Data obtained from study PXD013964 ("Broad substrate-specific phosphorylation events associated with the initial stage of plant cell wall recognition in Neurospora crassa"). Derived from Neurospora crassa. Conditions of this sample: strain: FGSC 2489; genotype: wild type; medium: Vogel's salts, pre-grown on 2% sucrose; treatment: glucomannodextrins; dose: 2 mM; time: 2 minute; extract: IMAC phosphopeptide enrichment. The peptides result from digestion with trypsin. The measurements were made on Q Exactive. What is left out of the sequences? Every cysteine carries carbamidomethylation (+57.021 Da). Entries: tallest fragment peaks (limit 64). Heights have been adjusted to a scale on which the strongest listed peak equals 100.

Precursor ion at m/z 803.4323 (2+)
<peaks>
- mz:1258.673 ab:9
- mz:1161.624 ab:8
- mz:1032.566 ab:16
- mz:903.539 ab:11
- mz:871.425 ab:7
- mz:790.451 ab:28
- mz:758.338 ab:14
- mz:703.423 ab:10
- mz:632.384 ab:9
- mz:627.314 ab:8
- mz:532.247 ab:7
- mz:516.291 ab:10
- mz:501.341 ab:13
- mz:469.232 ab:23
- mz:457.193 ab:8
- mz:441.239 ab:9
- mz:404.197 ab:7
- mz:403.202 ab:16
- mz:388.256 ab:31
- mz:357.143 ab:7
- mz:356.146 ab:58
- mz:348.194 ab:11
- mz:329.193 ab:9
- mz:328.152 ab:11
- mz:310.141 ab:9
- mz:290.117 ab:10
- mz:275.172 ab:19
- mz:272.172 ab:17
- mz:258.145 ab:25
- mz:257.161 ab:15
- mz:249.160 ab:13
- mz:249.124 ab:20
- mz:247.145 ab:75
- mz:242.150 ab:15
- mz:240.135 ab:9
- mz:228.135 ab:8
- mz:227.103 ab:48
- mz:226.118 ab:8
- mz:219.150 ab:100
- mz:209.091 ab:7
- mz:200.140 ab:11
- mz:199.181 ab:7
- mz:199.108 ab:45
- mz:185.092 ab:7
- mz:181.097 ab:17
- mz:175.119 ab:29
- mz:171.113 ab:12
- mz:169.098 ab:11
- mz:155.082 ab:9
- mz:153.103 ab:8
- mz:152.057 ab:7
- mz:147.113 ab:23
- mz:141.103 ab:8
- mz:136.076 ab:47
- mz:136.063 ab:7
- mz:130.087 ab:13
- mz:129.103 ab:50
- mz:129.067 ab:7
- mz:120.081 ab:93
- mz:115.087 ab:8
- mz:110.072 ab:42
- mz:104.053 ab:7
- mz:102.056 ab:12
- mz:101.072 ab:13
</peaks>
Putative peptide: VFTPEEISAMILQK, confident, 99%
Mods: none
Monoisotopic mass: 1604.8484 Da
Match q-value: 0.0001
Species: Neurospora crassa
Precursor neutral mass: 1604.850 Da
Residues whose order the peaks leave open: V1-F2
Peaks accounted for:
<peaks>
- mz:1258.673 ab:9 (y11)
- mz:1161.624 ab:8 (y10)
- mz:1032.566 ab:16 (?)
- mz:903.539 ab:11 (y8)
- mz:871.425 ab:7 (?)
- mz:790.451 ab:28 (y7)
- mz:758.338 ab:14 (?)
- mz:703.423 ab:10 (y6)
- mz:632.384 ab:9 (y5)
- mz:627.314 ab:8 (?)
- mz:532.247 ab:7 (?)
- mz:516.291 ab:10 (?)
- mz:501.341 ab:13 (y4)
- mz:469.232 ab:23 (PEEI internal)
- mz:457.193 ab:8 (TPEE internal)
- mz:441.239 ab:9 (?)
- mz:404.197 ab:7 (?)
- mz:403.202 ab:16 (ISAM internal)
- mz:388.256 ab:31 (y3)
- mz:357.143 ab:7 (?)
- mz:356.146 ab:58 (PEE internal)
- mz:348.194 ab:11 (b3)
- mz:329.193 ab:9 (?)
- mz:328.152 ab:11 (TPE internal)
- mz:310.141 ab:9 (TPE-H2O internal)
- mz:290.117 ab:10 (SAM internal)
- mz:275.172 ab:19 (y2)
- mz:272.172 ab:17 (?)
- mz:258.145 ab:25 (y2-NH3)
- mz:257.161 ab:15 (y2-H2O)
- mz:249.160 ab:13 (?)
- mz:249.124 ab:20 (FT internal)
- mz:247.145 ab:75 (b2)
- mz:242.150 ab:15 (LQ internal)
- mz:240.135 ab:9 (?)
- mz:228.135 ab:8 (?)
- mz:227.103 ab:48 (PE internal)
- mz:226.118 ab:8 (?)
- mz:219.150 ab:100 (a2)
- mz:209.091 ab:7 (PE-H2O internal)
- mz:200.140 ab:11 (?)
- mz:199.181 ab:7 (?)
- mz:199.108 ab:45 (TP internal)
- mz:185.092 ab:7 (?)
- mz:181.097 ab:17 (TP-H2O internal)
- mz:175.119 ab:29 (?)
- mz:171.113 ab:12 (TP-CO internal)
- mz:169.098 ab:11 (?)
- mz:155.082 ab:9 (?)
- mz:153.103 ab:8 (?)
- mz:152.057 ab:7 (?)
- mz:147.113 ab:23 (y1)
- mz:141.103 ab:8 (?)
- mz:136.076 ab:47 (?)
- mz:136.063 ab:7 (?)
- mz:130.087 ab:13 (y1-NH3)
- mz:129.103 ab:50 (y1-H2O)
- mz:129.067 ab:7 (?)
- mz:120.081 ab:93 (immonium F)
- mz:115.087 ab:8 (?)
- mz:110.072 ab:42 (?)
- mz:104.053 ab:7 (immonium M)
- mz:102.056 ab:12 (immonium E)
- mz:101.072 ab:13 (immonium Q)
</peaks>